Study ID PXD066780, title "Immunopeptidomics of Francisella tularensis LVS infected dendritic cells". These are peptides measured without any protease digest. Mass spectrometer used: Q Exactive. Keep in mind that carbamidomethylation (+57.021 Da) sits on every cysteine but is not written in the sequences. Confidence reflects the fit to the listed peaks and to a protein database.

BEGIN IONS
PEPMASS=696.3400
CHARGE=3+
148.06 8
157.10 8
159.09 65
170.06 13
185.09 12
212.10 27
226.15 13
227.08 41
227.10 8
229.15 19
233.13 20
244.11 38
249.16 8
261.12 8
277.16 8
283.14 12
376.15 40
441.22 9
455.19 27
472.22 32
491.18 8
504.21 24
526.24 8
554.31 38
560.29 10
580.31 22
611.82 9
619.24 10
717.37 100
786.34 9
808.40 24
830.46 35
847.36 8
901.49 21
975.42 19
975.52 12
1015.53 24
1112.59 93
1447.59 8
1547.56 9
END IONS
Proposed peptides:
1. WGIDPYDQPNAIYIERH	0.99
Modified residues: none | Precursor error: +3.5 ppm | Cleavages seen: 10 of 16 | From protein: Sortilin-related receptor (Sorl1, O88307) | Residues: 253-269 | Taxon: Mus musculus | Measured neutral mass: 2085.998 Da
Peaks accounted for:
* 159.09 = Imm-W
* 212.10 = internal-PN
* 233.13 = internal-PY-CO
* 244.11 = b2
* 249.16 = internal-IY-CO
* 261.12 = internal-PY
* 277.16 = internal-IY
* 283.14 = internal-PNA
* 376.15 = internal-DPY
* 441.22 = y3
* 455.19 = internal-DQPN
* 472.22 = b4
* 491.18 = internal-DPYD
* 504.21 = internal-PYDQ
* 554.31 = y4
* 611.82 = y10-H2O(2+)
* 717.37 = y5
* 808.40 = y13(2+)
* 830.46 = y6
* 847.36 = b7
* 901.49 = y7
* 975.42 = b8
* 1015.53 = y8
* 1112.59 = y9